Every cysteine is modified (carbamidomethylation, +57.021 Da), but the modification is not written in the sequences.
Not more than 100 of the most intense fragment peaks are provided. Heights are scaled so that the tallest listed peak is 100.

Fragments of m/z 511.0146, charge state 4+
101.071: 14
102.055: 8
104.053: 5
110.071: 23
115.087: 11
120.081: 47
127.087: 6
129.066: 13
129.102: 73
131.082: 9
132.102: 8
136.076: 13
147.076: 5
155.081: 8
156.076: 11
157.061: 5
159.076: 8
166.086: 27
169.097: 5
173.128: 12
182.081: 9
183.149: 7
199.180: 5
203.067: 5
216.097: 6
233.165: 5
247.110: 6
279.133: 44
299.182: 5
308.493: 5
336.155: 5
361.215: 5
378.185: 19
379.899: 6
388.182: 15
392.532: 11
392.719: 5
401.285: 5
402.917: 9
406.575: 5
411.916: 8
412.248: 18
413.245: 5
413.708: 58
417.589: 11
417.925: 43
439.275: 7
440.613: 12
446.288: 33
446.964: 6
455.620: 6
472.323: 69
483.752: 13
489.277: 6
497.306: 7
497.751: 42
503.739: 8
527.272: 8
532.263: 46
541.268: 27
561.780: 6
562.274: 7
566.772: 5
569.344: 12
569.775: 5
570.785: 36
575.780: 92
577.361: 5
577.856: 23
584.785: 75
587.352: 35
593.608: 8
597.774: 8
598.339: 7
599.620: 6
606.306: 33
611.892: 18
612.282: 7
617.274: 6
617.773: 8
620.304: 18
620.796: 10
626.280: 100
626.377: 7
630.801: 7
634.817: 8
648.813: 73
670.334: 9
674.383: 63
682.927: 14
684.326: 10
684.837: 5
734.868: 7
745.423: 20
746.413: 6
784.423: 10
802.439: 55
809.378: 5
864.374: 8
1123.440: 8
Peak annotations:
mz,ion
132.10,y1
401.29,y3
472.32,y4
587.35,y5
674.38,y6
745.42,y7
802.44,y8
216.10,b4 2+
684.33,b6
378.19,b7 2+
413.71,b8 2+
308.49,b9 3+
497.75,b10 2+
541.27,b11 2+
584.79,b12 2+
620.30,b13 2+
648.81,b14 2+
599.62,b19 3+
569.34,y5-H2O
784.42,y8-H2O
392.72,y8-H2O 2+
809.38,b8-NH3
532.26,b11-H2O 2+
575.78,b12-H2O 2+
101.07,AG-CO internal
127.09,GP-CO internal
129.07,AG internal
131.08,AS-CO internal
155.08,GP internal
159.08,AS internal
169.10,AP internal
203.07,SD internal
299.18,RAA internal
Peptide: RGCGPRAAPASSAGASDARLL
Probability: 0.99
Also possible: none
Modifications: only the fixed ones; Monoisotopic mass: 2040.0283 Da; Precursor error: +0.5 ppm; Explained intensity: 47%; Bond coverage: 16 of 20; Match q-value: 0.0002; From protein: Lysophosphatidylcholine acyltransferase 1 (LPCAT1, Q8NF37); Location: 4-24; Organism: Homo sapiens; Observed mass: 2040.029 Da; Order taken from the database: R1-G4, P5-R6

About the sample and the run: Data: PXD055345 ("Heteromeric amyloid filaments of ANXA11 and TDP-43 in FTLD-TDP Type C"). The sample was sourced from Homo sapiens. Sarkosyl-insoluble filaments were extracted from cortex of individuals with FTLD-TDP Type C and analysed by chymotryptic peptide mass spectrometry. The aim was to identify the proteins that make up the filaments, including ANXA11 together with TDP-43. Runs are STAGE-tip peptide fractions from two individuals. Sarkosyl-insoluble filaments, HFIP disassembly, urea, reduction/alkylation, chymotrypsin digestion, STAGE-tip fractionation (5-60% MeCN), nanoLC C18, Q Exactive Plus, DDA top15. Conditions of this sample: material: prefrontal cortex, sarkosyl-insoluble filament extract; clinical group: FTLD-TDP type C; extract: sarkosyl-insoluble, chymotrypsin digest; fraction: 4. Enzyme: chymotrypsin. Acquired on Q Exactive Plus with HCD.